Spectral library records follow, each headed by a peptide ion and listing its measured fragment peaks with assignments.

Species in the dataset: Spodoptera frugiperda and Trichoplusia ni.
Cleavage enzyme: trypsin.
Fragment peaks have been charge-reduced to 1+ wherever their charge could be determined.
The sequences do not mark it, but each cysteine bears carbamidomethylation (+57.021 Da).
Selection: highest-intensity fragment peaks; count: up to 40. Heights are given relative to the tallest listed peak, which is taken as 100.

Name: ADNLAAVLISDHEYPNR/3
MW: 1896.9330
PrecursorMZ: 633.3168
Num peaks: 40
110.072 31 imm. H
120.081 53
129.102 28
136.076 100 imm. Y
141.066 18
143.118 23 internal AV-CO
147.113 17
159.077 17 a2
159.092 37
171.113 26 internal AV
175.119 48 y1
183.149 18
185.165 19
187.072 24 b2
197.128 16
199.108 19
199.181 15
200.139 18 internal NL-CO
227.103 28
228.134 16 internal NL
242.150 36 internal AAV
249.160 53
277.155 20
284.197 17 internal AVL
301.114 37 b3
355.234 15 internal LAAV
386.213 26 y3
458.309 18
549.279 31 y4
560.317 61
621.374 22
673.401 29
678.320 21 y5
807.458 17
815.380 59 y6
973.466 32
989.515 39
1017.437 90 y8
1130.525 53 y9
1243.608 22 y10
Confidence: 99%

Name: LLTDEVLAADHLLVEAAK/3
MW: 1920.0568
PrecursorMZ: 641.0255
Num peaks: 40
110.071 14 imm. H
120.081 28
129.102 25 y1-H2O
130.086 17 y1-NH3
136.076 9
147.113 27 y1
174.066 24
175.119 9
185.129 8 internal LA
199.180 100 a2
201.124 9 y2-NH3
217.082 32 internal TD
218.150 12 y2
227.175 30 b2
229.118 11 internal EV
245.077 20 internal DE
289.186 13 y3
307.143 24
344.144 13 internal DEV
346.124 42 internal TDE
418.231 10 y4
445.193 17 internal TDEV
454.212 13
517.298 10 y5
567.292 12
621.338 11
630.385 13 y6
720.407 8
737.466 18
743.465 10 y7
767.376 29
833.490 8
849.446 13
880.530 8 y8
892.302 12
920.481 8
995.554 9 y9
1066.587 28 y10
1137.623 49 y11
1250.711 36 y12
Confidence: 99%

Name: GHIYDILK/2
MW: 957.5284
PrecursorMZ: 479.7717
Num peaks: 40
110.072 36 imm. H
120.081 20
122.072 12
129.102 44 y1-H2O
130.086 49 y1-NH3
136.076 14 imm. Y
142.123 22
147.113 68 y1
150.066 10
152.107 11
159.113 25
167.093 31 a2
171.113 12
173.128 13
175.119 20
178.061 33
181.097 10
185.165 10
187.108 16
187.144 38
195.088 100 b2
199.108 13
215.139 19
241.082 10
246.127 10
246.181 16
260.197 21 y2
294.182 12
308.171 27 b3
312.192 11
323.146 10
333.213 16
392.181 36 internal IYD
432.281 11
505.291 10
545.366 16
586.261 26 b5
646.416 25
743.465 57
904.461 11
Confidence: 99%